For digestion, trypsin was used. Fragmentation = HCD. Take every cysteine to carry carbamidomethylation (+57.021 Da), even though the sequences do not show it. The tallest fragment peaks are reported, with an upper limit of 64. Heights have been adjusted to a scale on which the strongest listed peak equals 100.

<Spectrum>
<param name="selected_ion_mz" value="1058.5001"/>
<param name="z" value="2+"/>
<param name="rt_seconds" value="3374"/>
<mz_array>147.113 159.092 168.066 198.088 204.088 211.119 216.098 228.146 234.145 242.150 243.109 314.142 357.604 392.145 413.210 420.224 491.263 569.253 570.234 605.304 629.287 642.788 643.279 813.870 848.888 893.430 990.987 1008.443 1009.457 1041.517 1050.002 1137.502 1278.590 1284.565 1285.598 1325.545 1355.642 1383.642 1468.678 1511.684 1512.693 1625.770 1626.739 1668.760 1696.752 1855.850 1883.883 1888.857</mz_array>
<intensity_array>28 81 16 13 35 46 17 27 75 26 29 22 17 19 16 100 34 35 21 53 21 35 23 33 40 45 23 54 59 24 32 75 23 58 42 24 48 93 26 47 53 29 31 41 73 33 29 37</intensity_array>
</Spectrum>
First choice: ARPQNYYDEFVQNAWSK
Match probability: 99%
Mods: none
Formula: C96H134N26O29
Calculated mass: 2114.9810 Da
Mass error: +2.2 ppm
Backbone bonds with an ion: 11 of 16
Neutral mass: 2114.986 Da
Residues the ladder does not order: A1-R2, P3-Y7
Annotated peaks:
- y3, 420.22
- b11, 1383.64
- Imm-W, 159.09
- b9, 1137.50
- y2, 234.15
- b14, 1696.75
- b10, 1284.57
- b8, 1008.44
- b12 13C, 1512.69
- y5, 605.30
- a11, 1355.64
- b12, 1511.68
- b2-17, 211.12
- b7, 893.43
- b14^2+, 848.89
- y15, 1888.86
- b10^2+, 642.79
- b9^2+, 569.25
- y4, 491.26
- internal QN, 243.11
- y1, 147.11
- b2, 228.15
- internal DEF, 392.15